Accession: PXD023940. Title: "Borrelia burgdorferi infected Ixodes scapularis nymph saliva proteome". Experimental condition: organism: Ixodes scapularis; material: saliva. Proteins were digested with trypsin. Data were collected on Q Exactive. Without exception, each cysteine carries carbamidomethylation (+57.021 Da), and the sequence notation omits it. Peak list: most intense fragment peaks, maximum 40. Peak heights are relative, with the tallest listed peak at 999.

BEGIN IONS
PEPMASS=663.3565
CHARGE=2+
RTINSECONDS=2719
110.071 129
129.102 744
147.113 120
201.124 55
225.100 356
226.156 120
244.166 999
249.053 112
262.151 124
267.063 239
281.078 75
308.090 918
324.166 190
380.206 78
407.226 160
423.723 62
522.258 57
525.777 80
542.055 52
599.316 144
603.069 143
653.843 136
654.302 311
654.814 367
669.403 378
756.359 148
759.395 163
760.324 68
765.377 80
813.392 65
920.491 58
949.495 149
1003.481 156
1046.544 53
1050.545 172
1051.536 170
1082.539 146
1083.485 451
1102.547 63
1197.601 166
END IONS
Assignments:
147.11 y1
244.17 y2
407.23 y3
522.26 y4
765.38 y6
949.50 y8
1050.55 y9
525.78 y9++
1197.60 y10
599.32 y10++
1082.54 b9
129.10 y1-H2O
226.16 y2-H2O
Putative peptide: KFTAIKDDYPK, very strong, 99%
PTMs: none
Monoisotopic mass: 1324.7027 Da
Bonds covered: 8 of 10
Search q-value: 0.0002
Measured neutral mass: 1324.698 Da
Order not shown by the fragments: A4-I5, K6-D7